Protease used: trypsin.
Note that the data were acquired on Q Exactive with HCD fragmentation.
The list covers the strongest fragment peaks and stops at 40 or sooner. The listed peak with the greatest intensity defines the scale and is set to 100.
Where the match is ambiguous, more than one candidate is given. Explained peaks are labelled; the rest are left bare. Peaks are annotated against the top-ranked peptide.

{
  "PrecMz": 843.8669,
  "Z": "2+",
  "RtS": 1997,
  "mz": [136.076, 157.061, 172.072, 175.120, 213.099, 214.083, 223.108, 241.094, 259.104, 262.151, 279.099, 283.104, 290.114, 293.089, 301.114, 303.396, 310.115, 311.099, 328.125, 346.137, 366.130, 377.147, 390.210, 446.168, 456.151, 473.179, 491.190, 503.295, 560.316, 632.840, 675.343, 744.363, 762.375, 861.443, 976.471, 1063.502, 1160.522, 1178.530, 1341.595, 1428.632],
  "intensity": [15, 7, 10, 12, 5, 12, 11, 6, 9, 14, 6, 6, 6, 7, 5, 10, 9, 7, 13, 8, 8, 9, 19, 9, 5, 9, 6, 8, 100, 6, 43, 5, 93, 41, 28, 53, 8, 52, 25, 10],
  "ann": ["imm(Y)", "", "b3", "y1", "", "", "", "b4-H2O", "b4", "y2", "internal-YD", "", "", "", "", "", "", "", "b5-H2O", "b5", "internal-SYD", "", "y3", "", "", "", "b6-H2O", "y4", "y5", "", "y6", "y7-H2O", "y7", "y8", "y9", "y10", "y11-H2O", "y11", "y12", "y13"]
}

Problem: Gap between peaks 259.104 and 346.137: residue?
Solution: The gap equals 87.033 and corresponds to serine (S), which has a residue mass of 87.032.

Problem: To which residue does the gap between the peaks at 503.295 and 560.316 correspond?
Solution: gap=57.021; residue=glycine (G); residue mass=57.021

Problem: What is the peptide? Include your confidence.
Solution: {"GGGSSYDSDVSDGIQSR": 0.99}

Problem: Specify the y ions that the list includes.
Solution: y1, y2, y3, y4, y5, y6, y7, y8, y9, y10, y11, y12 and y13.

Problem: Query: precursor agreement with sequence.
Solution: The error is +3.8 ppm relative to the theoretical m/z of 843.8637.